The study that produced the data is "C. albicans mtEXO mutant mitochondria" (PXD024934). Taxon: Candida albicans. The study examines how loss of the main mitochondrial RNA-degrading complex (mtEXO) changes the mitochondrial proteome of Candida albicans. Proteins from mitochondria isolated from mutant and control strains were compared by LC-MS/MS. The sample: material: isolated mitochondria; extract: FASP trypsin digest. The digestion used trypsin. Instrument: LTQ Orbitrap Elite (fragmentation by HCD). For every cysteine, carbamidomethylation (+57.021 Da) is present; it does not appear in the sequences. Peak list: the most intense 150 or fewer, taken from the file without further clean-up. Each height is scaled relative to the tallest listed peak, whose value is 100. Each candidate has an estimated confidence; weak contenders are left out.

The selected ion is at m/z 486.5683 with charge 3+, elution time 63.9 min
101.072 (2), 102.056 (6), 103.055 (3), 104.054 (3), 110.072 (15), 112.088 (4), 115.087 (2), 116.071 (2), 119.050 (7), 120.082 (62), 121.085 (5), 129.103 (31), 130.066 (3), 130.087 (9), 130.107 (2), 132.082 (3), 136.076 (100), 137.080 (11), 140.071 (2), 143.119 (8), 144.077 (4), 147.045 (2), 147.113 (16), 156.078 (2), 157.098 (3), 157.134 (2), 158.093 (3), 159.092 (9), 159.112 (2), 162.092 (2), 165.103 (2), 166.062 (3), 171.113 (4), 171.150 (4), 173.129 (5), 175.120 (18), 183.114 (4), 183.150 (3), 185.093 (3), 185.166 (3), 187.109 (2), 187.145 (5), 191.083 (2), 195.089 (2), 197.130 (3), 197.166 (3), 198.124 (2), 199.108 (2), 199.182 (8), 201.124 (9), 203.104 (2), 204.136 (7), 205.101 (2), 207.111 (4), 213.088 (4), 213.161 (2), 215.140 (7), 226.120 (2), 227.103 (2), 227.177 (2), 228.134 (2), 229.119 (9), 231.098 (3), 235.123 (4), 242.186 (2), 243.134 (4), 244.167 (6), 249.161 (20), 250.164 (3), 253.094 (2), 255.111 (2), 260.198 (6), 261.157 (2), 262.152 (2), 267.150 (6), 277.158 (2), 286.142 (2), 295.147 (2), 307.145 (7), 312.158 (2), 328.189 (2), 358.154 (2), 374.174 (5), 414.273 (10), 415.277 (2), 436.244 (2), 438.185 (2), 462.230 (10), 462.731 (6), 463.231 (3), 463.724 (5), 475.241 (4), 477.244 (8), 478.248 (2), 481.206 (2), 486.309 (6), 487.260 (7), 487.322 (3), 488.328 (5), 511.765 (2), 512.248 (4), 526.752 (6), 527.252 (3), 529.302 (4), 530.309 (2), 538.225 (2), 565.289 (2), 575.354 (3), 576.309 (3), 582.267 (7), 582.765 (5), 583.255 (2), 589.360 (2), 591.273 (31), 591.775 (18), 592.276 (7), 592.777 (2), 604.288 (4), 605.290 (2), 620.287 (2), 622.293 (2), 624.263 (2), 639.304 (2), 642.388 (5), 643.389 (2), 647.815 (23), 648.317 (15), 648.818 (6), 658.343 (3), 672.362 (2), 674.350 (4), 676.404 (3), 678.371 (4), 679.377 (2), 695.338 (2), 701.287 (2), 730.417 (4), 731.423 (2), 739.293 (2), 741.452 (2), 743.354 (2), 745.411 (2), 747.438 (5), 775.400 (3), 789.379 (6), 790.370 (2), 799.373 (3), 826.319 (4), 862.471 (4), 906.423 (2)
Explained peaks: imm. Y 136.08, y8++ 591.27, y9++ 647.82, a2 249.16, y1 175.12, y8++ M+1 591.78, y9++ M+1 648.32, imm. Y M+1 137.08, y6++ 462.23, imm. W 159.09, y8++ M+2 592.28, y8-H2O++ 582.27, y9++ M+2 648.82, y6++ M+1 462.73, y7++ 526.75, imm. E 102.06, y8-H2O++ M+1 582.77, y4 604.29, y3 475.24, imm. R-NH3 112.09, y1-NH3 158.09, a2 M+1 250.16, y7++ M+1 527.25, y6++ M+2 463.23, b2 277.16, y4 M+1 605.29, y9-NH3++ 639.30, y6-NH3 906.42, y8++ M+3 592.78
Candidate: YLEEYREWNR
Certainty: 99%
Mods: none | Calculated mass: 1456.6735 Da | Error: +6.5 ppm | Explained intensity: 39% | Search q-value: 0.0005 | Organism: Candida albicans | Measured neutral mass: 1456.683 Da | Order not fixed by the main ion series: Y5-R6, W8-N9